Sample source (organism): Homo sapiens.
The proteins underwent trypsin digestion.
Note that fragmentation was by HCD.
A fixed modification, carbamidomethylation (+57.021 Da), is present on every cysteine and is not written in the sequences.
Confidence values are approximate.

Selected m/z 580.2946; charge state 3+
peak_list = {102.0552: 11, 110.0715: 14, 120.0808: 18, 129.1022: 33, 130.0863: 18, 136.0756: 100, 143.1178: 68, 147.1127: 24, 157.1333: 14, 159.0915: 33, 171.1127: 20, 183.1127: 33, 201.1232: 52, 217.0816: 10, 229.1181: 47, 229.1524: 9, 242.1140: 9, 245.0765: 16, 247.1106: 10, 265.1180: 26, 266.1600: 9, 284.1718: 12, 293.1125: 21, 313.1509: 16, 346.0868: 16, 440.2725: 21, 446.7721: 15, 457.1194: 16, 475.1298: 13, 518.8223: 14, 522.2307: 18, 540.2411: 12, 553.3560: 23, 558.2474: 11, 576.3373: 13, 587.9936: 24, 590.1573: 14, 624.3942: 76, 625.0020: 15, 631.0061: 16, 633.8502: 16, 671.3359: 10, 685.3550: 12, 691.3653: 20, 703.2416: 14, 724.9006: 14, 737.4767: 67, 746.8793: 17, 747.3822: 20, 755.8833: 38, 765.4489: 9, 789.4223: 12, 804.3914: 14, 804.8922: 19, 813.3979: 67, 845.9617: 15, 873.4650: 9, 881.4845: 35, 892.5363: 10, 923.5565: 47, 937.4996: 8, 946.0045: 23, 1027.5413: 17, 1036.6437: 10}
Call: LDEDDDLWIALRHK
Match confidence: almost certain
Elemental formula: C77H119N21O25; Theoretical neutral mass: 1737.8686 Da; Intensity explained: 55%; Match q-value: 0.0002; Protein match: Syntaxin-binding protein 1 (STXBP1, P61764); Taxon: Homo sapiens; Neutral mass: 1737.862 Da; Cleavage: one end was not made by the enzyme; Order not fixed by the main ion series: none
Ion assignments: immonium E (102.0552); immonium H (110.0715); y1-H2O (129.1022); y1-NH3 (130.0863); y1 (147.1127); immonium W (159.0915); a2 (201.1232); internal-DE-CO (217.0816); b2 (229.1181); internal-DE (245.0765); y2-H2O (266.1600); y2 (284.1718); internal-DDD (346.0868); y3 (440.2725); internal-DEDD (475.1298); y8^2 (518.8223); y4 (553.3560); y9^2 (576.3373); y5 (624.3942); y10^2 (633.8502); y11^2 (691.3653); b6 (703.2416); y6 (737.4767); y12-H2O^2 (746.8793); y12-H2O^2 isotope (747.3822); y12^2 (755.8833); y13-H2O^2 (804.3914); y13-NH3^2 (804.8922); y13^2 (813.3979); y7 (923.5565); y8 (1036.6437)